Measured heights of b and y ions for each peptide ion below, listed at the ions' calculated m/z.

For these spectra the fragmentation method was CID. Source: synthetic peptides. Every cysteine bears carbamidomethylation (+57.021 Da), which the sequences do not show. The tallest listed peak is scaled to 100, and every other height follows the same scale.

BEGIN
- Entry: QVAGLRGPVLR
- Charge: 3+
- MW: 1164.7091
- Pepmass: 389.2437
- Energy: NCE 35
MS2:
469.798  100% [y_9++]
434.280  39% [y_8++]
349.227  31% [y_6++]
405.769  9% [y_7++]
541.346  6% [y_5]
175.119  5% [y_1]
484.324  3% [y_4]
519.333  3% [y_10++]
496.306  3% [b_10++]
288.203  2% [y_2]
271.176  2% [y_5++]
469.277  2% [b_5]
228.134  2% [b_2]
242.666  2% [y_4++]
439.764  1% [b_9++]
341.703  1% [b_7++]
313.193  1% [b_6++]
387.271  1% [y_3]
194.139  1% [y_3++]
390.230  1% [b_8++]
625.378  1% [b_6]
144.605  1% [y_2++]
878.521  1% [b_9]
779.452  1% [b_8]
991.605  1% [b_10]
682.399  1% [b_7]
867.552  1% [y_8]
697.447  1% [y_6]
END

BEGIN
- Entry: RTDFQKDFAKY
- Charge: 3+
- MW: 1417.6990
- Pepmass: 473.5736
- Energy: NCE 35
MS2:
619.320  100% [b_10++]
446.220  80% [b_7++]
373.183  46% [b_3]
648.310  29% [b_5]
182.081  27% [y_1]
523.769  25% [y_8++]
520.251  19% [b_4]
643.309  16% [y_5]
555.272  16% [b_9++]
310.176  12% [y_2]
528.282  10% [y_4]
771.404  8% [y_6]
450.235  8% [y_7++]
386.205  7% [y_6++]
381.213  5% [y_3]
187.095  5% [b_3++]
776.405  4% [b_6]
388.706  4% [b_6++]
631.806  3% [y_10++]
258.156  3% [b_2]
891.432  3% [b_7]
1109.537  2% [b_9]
191.110  2% [y_3++]
322.158  2% [y_5++]
581.282  1% [y_9++]
1038.500  1% [b_8]
324.659  1% [b_5++]
899.462  1% [y_7]
END

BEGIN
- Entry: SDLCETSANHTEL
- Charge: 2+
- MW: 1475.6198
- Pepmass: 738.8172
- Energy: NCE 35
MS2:
673.270  100% [b_12++]
771.363  30% [y_7]
872.411  26% [y_8]
1001.453  21% [y_9]
637.788  20% [y_11++]
684.331  19% [y_6]
706.271  16% [b_6]
613.294  15% [y_5]
1161.484  13% [y_10]
605.224  11% [b_5]
581.246  11% [y_10++]
1216.490  10% [b_11]
1115.442  7% [b_10]
864.340  6% [b_8]
476.181  6% [b_4]
499.251  6% [y_4]
793.303  5% [b_7]
978.383  4% [b_9]
608.749  3% [b_11++]
316.150  3% [b_3]
558.225  3% [b_10++]
1345.532  2% [b_12]
695.301  2% [y_12++]
362.192  2% [y_3]
261.145  1% [y_2]
1274.568  1% [y_11]
501.230  1% [y_9++]
386.185  1% [y_7++]
1389.595  1% [y_12]
END

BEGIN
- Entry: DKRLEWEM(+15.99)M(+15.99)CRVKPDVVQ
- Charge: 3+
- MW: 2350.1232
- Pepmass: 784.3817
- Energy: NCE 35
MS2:
1104.514  100% [b_8]
697.833  69% [y_11++]
897.926  62% [b_13++]
1053.500  62% [b_16++]
1054.508  52% [y_16++]
1003.966  48% [b_15++]
833.879  37% [b_12++]
642.357  26% [b_5]
557.293  25% [y_5]
957.479  23% [b_7]
940.557  17% [y_8]
855.394  15% [y_13++]
685.388  10% [y_6]
976.457  10% [y_15++]
624.315  10% [y_10++]
246.145  10% [y_2]
762.354  9% [y_12++]
946.452  9% [b_14++]
400.230  6% [b_3]
1118.555  5% [y_17++]
828.436  4% [b_6]
479.243  4% [b_7++]
244.129  4% [b_2]
513.314  4% [b_4]
550.798  3% [y_9++]
345.213  2% [y_3]
1100.588  1% [y_9]
257.161  1% [b_4++]
343.198  1% [y_6++]
392.732  1% [y_7++]
460.240  1% [y_4]
1394.659  1% [y_11]
END

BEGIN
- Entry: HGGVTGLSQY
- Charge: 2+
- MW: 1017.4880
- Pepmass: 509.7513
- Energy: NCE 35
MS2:
622.331  100% [b_7]
837.421  60% [b_9]
397.172  50% [y_3]
709.363  37% [b_8]
182.081  23% [y_1]
311.669  20% [b_7++]
355.185  20% [b_8++]
310.140  19% [y_2]
419.214  15% [b_9++]
351.178  13% [b_4]
668.325  11% [y_6]
452.225  9% [b_5]
567.277  7% [y_5]
252.109  1% [b_3]
195.088  1% [b_2]
509.247  1% [b_6]
824.415  1% [y_8]
255.127  1% [b_6++]
767.393  1% [y_7]
510.256  1% [y_4]
881.436  1% [y_9]
END

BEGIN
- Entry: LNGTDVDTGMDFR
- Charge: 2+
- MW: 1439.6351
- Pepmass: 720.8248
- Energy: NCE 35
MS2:
841.351  100% [y_7]
322.187  48% [y_2]
1213.515  42% [y_11]
940.419  39% [y_8]
1055.446  37% [y_9]
1119.462  34% [b_11]
625.276  32% [y_5]
726.324  31% [y_6]
607.261  19% [y_11++]
437.214  17% [y_3]
600.299  15% [b_6]
664.283  14% [y_12++]
1156.494  12% [y_10]
501.230  11% [b_5]
568.255  10% [y_4]
228.134  7% [b_2]
816.373  7% [b_8]
1004.435  6% [b_10]
386.203  4% [b_4]
1266.531  4% [b_12]
873.395  3% [b_9]
285.156  2% [b_3]
1327.558  2% [y_12]
421.179  1% [y_7++]
528.227  1% [y_9++]
715.326  1% [b_7]
END

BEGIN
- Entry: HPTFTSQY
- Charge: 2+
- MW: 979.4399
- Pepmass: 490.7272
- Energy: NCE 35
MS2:
799.373  100% [b_7]
182.081  46% [y_1]
584.283  23% [b_5]
671.315  17% [b_6]
400.190  15% [b_7++]
483.235  9% [b_4]
310.140  9% [y_2]
397.172  7% [y_3]
235.119  4% [b_2]
336.161  2% [b_6++]
336.167  2% [b_3]
746.336  2% [y_6]
645.288  1% [y_5]
498.219  1% [y_4]
242.121  1% [b_4++]
843.388  1% [y_7]
END

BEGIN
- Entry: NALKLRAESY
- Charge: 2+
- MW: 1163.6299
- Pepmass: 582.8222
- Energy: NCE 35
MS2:
738.378  100% [y_6]
866.473  86% [y_7]
490.282  70% [y_8++]
299.171  38% [b_3]
448.769  33% [b_8++]
625.294  32% [y_5]
492.285  29% [b_9++]
979.557  26% [y_8]
525.801  22% [y_9++]
896.531  13% [b_8]
433.740  13% [y_7++]
269.113  13% [y_2]
540.350  11% [b_5]
696.452  11% [b_6]
186.087  10% [b_2]
469.193  7% [y_4]
767.489  6% [b_7]
182.081  5% [y_1]
427.266  3% [b_4]
983.563  3% [b_9]
348.729  2% [b_6++]
384.248  2% [b_7++]
398.156  1% [y_3]
313.151  1% [y_5++]
1050.594  1% [y_9]
END

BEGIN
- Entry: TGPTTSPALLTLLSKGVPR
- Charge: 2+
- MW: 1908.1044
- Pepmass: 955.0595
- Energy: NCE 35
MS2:
1364.862  100% [y_13]
876.025  45% [y_17++]
1451.894  36% [y_14]
970.604  29% [y_9]
1083.688  29% [y_10]
643.389  21% [y_6]
756.473  16% [y_7]
726.451  14% [y_14++]
869.557  14% [y_8]
1196.772  12% [y_11]
776.975  12% [y_15++]
1637.947  11% [b_17]
904.536  10% [y_18++]
428.262  10% [y_4]
682.935  10% [y_13++]
939.515  9% [b_10]
1552.942  8% [y_15]
556.357  6% [y_5]
1267.810  6% [y_12]
1266.730  4% [b_13]
826.430  4% [b_9]
1481.857  4% [b_15]
1153.646  3% [b_12]
827.499  3% [y_16++]
1538.879  2% [b_16]
1653.990  2% [y_16]
371.240  2% [y_3]
272.172  2% [y_2]
1040.562  2% [b_11]
545.257  2% [b_6]
458.225  2% [b_5]
713.346  1% [b_8]
769.943  1% [b_16++]
819.477  1% [b_17++]
1353.762  1% [b_14]
642.309  1% [b_7]
598.890  1% [y_11++]
357.177  1% [b_4]
741.432  1% [b_15++]
1735.000  1% [b_18]
542.348  1% [y_10++]
634.408  1% [y_12++]
1808.064  1% [y_18]
END

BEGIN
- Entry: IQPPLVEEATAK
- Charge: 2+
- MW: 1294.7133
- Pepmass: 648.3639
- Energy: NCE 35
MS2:
527.793  100% [y_10++]
1054.578  86% [y_10]
519.277  52% [y_5]
242.150  29% [b_2]
957.525  2% [y_9]
1149.615  2% [b_11]
374.198  2% [y_7++]
977.530  2% [b_9]
777.451  2% [b_7]
906.493  1% [b_8]
390.235  1% [y_4]
479.266  1% [y_9++]
549.340  1% [b_5]
747.388  1% [y_7]
339.203  1% [b_3]
648.408  1% [b_6]
860.472  1% [y_8]
436.255  1% [b_4]
1078.578  1% [b_10]
319.198  1% [y_3]
1182.636  1% [y_11]
218.150  1% [y_2]
END

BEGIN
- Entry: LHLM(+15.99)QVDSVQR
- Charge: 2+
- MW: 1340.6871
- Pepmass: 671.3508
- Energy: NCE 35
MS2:
639.328  100% [b_5]
1091.551  84% [y_9]
614.809  47% [y_10++]
978.467  43% [y_8]
251.150  41% [b_2]
489.278  39% [y_4]
853.424  28% [b_7]
364.234  26% [b_3]
604.305  22% [y_5]
831.432  21% [y_7]
703.373  13% [y_6]
738.397  13% [b_6]
511.270  8% [b_4]
1167.583  7% [b_10]
546.279  6% [y_9++]
1039.524  5% [b_9]
303.178  4% [y_2]
940.456  2% [b_8]
402.246  2% [y_3]
320.168  2% [b_5++]
584.295  1% [b_10++]
470.731  1% [b_8++]
427.215  1% [b_7++]
520.266  1% [b_9++]
416.220  1% [y_7++]
1228.610  1% [y_10]
352.190  1% [y_6++]
END

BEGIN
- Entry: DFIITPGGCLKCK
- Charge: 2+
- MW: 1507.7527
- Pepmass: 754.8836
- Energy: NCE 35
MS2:
919.449  100% [y_8]
1020.497  50% [y_9]
376.187  22% [b_3]
1133.581  18% [y_10]
697.370  18% [y_12++]
263.103  15% [b_2]
623.836  12% [y_11++]
590.318  11% [b_5]
567.294  11% [y_10++]
510.752  10% [y_9++]
489.271  10% [b_4]
460.228  10% [y_8++]
822.396  7% [y_7]
307.143  3% [y_2]
765.375  2% [y_6]
1362.654  2% [b_12]
1246.665  2% [y_11]
435.238  2% [y_3]
1074.529  1% [b_10]
708.353  1% [y_5]
548.323  1% [y_4]
1202.624  1% [b_11]
961.445  1% [b_9]
687.371  1% [b_6]
411.702  1% [y_7++]
801.414  1% [b_8]
383.191  1% [y_6++]
744.393  1% [b_7]
601.816  1% [b_11++]
END

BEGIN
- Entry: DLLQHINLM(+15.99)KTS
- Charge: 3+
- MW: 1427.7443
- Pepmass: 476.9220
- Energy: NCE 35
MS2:
600.824  100% [y_10++]
544.282  28% [y_9++]
229.118  20% [b_2]
662.358  10% [b_11++]
342.202  6% [b_3]
595.312  4% [y_5]
417.727  3% [b_7++]
709.355  3% [y_6]
482.228  2% [y_4]
355.181  2% [y_6++]
607.320  2% [b_5]
298.160  2% [y_5++]
411.723  2% [y_7++]
547.787  2% [b_9++]
657.366  1% [y_11++]
360.706  1% [b_6++]
335.193  1% [y_3]
480.253  1% [y_8++]
720.404  1% [b_6]
611.834  1% [b_10++]
822.439  1% [y_7]
207.098  1% [y_2]
834.447  1% [b_7]
241.618  1% [y_4++]
959.498  1% [y_8]
304.164  1% [b_5++]
1094.566  1% [b_9]
947.531  1% [b_8]
168.100  1% [y_3++]
END